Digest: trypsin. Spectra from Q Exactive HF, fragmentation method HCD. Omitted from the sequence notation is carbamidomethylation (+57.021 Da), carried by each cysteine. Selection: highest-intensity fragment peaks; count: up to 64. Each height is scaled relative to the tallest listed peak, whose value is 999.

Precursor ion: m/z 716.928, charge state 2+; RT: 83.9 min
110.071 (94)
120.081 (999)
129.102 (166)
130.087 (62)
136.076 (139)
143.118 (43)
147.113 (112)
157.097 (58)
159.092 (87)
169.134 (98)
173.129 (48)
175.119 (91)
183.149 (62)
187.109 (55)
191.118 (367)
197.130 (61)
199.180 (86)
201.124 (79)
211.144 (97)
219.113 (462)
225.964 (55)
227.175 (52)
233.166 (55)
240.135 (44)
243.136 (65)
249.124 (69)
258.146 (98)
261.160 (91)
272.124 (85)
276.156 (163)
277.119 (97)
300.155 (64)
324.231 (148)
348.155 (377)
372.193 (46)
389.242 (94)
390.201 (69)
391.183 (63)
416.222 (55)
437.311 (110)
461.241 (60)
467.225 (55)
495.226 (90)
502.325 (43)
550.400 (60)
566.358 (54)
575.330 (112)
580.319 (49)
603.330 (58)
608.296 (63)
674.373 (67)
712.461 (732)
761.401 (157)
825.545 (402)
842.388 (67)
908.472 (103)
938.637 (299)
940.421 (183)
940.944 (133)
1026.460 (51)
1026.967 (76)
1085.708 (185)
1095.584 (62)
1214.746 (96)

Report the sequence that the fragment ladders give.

The precursor is at m/z 716.928, its charge is 2+, and its neutral mass is 1431.841 Da.

Take water plus a proton (19.018) as the start and read the y series from the C-terminus:
y1 147.113: +128.095 = K
y2 276.156: +129.043 = E
y3 389.242: +113.086 = L/I
y4 502.325: +113.083 = L/I
y6 712.461: +210.136 = possibly L/I + P (order not shown)
y7 825.545: +113.084 = L/I
y8 938.637: +113.092 = L/I
y9 1085.708: +147.071 = F
y10 1214.746: +129.038 = E
Subtracting the last y ion from MH+: 218.10 = possibly A + F (order not shown)

Take a proton (1.007) as the start and read the b series from the N-terminus:
b2 219.113: +218.106 = possibly A + F (order not shown)
b3 348.155: +129.042 = E
b4 495.226: +147.071 = F

The steps fix <gap 218.106>EFLL<gap 210.136>LLEK, where a mass stands for residues that they leave open. Any L could be I.

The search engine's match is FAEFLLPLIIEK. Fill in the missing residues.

218.106: FA, 218.106 by calculation
210.136: PL, 210.137 by calculation
Its calculated mass is 1431.838 Da, and the precursor gives 1431.841.

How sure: secure, 99%
Fragment annotation: y1 (147.113), y2 (276.156), y3 (389.242), y4 (502.325), y6 (712.461), y7 (825.545), y8 (938.637), y9 (1085.708), y10 (1214.746), b2 (219.113), b3 (348.155), b4 (495.226), y1-H2O (129.102), y1-NH3 (130.087), y2-H2O (258.146), a2 (191.118), int. LP-CO (183.149), int. LL-CO (199.180), int. LP (211.144), int. LL (227.175), int. FL-CO (233.166), int. IE (243.136), int. EF-CO (249.124), int. FL (261.160), int. EF (277.119), int. LLP (324.231), int. EFL-H2O (372.193), int. EFL (390.201), int. LLPL (437.311), int. AEFL (461.241), int. PLIIE (566.358), imm. F (120.081)